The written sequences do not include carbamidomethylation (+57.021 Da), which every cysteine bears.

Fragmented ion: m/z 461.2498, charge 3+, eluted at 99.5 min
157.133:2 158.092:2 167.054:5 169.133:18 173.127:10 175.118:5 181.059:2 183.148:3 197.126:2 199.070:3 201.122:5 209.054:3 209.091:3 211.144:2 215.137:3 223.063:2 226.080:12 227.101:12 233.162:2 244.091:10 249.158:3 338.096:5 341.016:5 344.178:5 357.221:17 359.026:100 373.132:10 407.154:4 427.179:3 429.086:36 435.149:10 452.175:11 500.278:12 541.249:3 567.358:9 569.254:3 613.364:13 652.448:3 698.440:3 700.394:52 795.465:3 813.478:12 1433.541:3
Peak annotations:
| m/z | ion |
|---|---|
| 226.080 | b2-18 |
| 244.091 | b2 |
| 344.178 | y3 |
| 357.221 | int(SLR) |
| 373.132 | b3 |
| 452.175 | b4-18 |
| 500.278 | y4 |
| 569.254 | b5 |
| 613.364 | y5 |
| 700.394 | y6 |
| 795.465 | y7-18 |
| 813.478 | y7 |
Candidate: ENEPVLSLRPID
Match probability: 0.99
Mods: none
Theoretical neutral mass: 1380.7249 Da
Precursor error: +1.9 ppm
Matched intensity: 37%
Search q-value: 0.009
Precursor neutral mass: 1380.728 Da

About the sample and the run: The digest was prepared with trypsin. Data were collected on Q Exactive.